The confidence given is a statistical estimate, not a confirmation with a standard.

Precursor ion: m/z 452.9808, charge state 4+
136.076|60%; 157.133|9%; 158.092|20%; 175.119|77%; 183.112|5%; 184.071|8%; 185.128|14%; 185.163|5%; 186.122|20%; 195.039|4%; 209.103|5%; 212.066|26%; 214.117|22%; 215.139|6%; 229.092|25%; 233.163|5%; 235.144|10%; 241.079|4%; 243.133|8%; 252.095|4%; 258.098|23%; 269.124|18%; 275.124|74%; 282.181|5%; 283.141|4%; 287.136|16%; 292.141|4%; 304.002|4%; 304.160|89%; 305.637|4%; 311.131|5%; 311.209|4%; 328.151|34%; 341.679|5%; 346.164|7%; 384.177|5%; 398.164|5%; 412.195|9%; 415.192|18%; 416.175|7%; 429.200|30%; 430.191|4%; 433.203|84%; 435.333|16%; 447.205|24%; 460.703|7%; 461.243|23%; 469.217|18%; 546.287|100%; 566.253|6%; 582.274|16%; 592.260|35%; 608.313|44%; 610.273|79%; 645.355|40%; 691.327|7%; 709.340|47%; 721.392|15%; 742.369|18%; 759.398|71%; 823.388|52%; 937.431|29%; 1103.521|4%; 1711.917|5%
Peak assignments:
Y immonium 136.076
y1-NH3 158.092
y1 175.119
internal VN-CO 186.122
internal HA 209.103
internal VN 214.117
internal LE-CO 215.139
internal NN 229.092
internal LE 243.133
b2 275.124
y2-NH3 287.136
y2 304.160
b5++ 305.637
b3-H2O 328.151
b3 346.164
b7++ 412.195
y3-H2O 415.192
y3-NH3 416.175
b4-H2O 429.200
y3 433.203
b4 447.205
b8-NH3++ 460.703
b8++ 469.217
y4 546.287
a5 582.274
b5-H2O 592.260
b5 610.273
y5 645.355
b6-H2O 691.327
b6 709.340
y6-NH3 742.369
y6 759.398
b7 823.388
b8 937.431
Plausible peptides:
* HHATYVNNLNVLEER	0.99
PTMs: none; Molecular formula: C78H121N25O25; Calculated mass: 1807.8965 Da; Explained intensity: 80%; Bond coverage: 13 of 14; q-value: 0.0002; Protein's organism: Felis catus; Neutral mass: 1807.894 Da; Stretches of unproven order: none

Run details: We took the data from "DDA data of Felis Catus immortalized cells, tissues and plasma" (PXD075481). The sample derives from Felis catus. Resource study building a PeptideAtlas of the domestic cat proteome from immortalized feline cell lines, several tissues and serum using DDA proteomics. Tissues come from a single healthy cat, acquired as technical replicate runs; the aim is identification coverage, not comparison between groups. Conditions of this sample: material: brain tissue; health: healthy. Digested with trypsin. Note that the data were acquired on Q Exactive HF with HCD fragmentation.